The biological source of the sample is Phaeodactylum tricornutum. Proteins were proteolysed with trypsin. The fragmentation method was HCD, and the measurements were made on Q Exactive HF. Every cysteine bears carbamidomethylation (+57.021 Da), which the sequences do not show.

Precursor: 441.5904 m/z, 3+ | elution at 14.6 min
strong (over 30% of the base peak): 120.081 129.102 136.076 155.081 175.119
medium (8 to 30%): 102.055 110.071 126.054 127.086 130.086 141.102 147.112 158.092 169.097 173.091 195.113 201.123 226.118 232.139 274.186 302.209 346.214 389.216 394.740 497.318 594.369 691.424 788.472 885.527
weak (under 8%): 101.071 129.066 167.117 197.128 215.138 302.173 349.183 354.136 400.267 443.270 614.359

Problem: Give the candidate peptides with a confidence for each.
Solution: {"ATAPPPPPPPPKR": 0.99}

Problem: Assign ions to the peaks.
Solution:
y1 175.119
y3 400.267
y4 497.318
y5 594.369
y6 691.424
y6++ 346.214
y7 788.472
y7++ 394.740
y8 885.527
y8++ 443.270
b2 173.091
y1-NH3 158.092
b2-H2O 155.081
b3-H2O 226.118
PPPP internal 389.216

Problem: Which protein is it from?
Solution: SAP domain-containing protein (PHATRDRAFT_43037, B7FQE7), residues 229 to 241.

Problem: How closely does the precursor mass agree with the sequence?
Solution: Calculation gives m/z 441.5908, hence an error of -1.0 ppm.